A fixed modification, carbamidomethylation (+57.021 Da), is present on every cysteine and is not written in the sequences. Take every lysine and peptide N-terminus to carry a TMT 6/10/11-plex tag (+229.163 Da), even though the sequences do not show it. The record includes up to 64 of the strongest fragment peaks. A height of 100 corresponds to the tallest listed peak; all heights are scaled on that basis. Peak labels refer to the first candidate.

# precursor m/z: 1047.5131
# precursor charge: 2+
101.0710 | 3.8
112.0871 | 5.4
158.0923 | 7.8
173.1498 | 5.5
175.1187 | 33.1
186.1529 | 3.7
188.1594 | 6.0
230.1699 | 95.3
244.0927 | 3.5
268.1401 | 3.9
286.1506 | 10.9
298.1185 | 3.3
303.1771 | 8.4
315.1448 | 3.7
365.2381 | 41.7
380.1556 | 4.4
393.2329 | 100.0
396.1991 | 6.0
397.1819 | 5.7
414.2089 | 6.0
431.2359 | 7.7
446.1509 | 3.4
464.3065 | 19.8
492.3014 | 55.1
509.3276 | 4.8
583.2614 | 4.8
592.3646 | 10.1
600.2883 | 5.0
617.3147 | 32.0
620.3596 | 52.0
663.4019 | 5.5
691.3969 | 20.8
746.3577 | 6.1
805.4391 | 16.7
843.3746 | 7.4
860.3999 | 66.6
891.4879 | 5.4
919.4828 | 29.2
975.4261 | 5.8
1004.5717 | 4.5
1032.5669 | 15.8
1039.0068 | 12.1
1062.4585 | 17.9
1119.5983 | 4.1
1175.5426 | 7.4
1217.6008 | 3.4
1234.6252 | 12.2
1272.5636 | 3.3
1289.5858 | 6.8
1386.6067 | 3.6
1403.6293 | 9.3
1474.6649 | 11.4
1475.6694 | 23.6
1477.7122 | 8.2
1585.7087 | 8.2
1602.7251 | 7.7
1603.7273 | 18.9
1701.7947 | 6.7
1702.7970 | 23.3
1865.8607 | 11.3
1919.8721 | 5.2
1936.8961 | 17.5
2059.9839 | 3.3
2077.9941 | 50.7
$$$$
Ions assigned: immonium Q (101.0710), immonium R-NH3 (112.0871), y1-NH3 (158.0923), y1 (175.1187), intact tag (230.1699), NE internal (244.0927), y2-NH3 (286.1506), y2 (303.1771), WQ internal (315.1448), a1 (365.2381), b1 (393.2329), y3-NH3 (414.2089), y3 (431.2359), SDNE internal (446.1509), a2 (464.3065), b2 (492.3014), a3 (592.3646), y4-NH3 (600.2883), y4 (617.3147), b3 (620.3596), a4 (663.4019), b4 (691.3969), y5 (746.3577), b5 (805.4391), y6-NH3 (843.3746), y6 (860.3999), a6 (891.4879), b6 (919.4828), y7 (975.4261), a7 (1004.5717), b7 (1032.5669), precursor-NH3++ (1039.0068), y8 (1062.4585), b8 (1119.5983), y9 (1175.5426), b9-NH3 (1217.6008), b9 (1234.6252), y10-NH3 (1272.5636), y10 (1289.5858), y11-NH3 (1386.6067), y11 (1403.6293), y12 (1474.6649), b11 (1477.7122), y13-NH3 (1585.7087), y13 (1602.7251), y14 (1701.7947)
Candidates, best first:
  YVQANNISDNEWQQR (confident, 99%)
Mods: only the fixed ones
Molecular formula: C87[13C]4H137N26[15N]O30
Calculated mass: 2093.0129 Da
Precursor mass error: -0.6 ppm
Bond coverage: 14 of 14
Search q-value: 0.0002
Taxon: Staphylococcus aureus
Stretches of unproven order: none

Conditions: The material is from Staphylococcus aureus. Sample conditions: tmt mix: ticagrelor doses and temperatures (2D thermal proteome profiling). Protease: trypsin. The mass spectrometer used for acquisition was Q Exactive.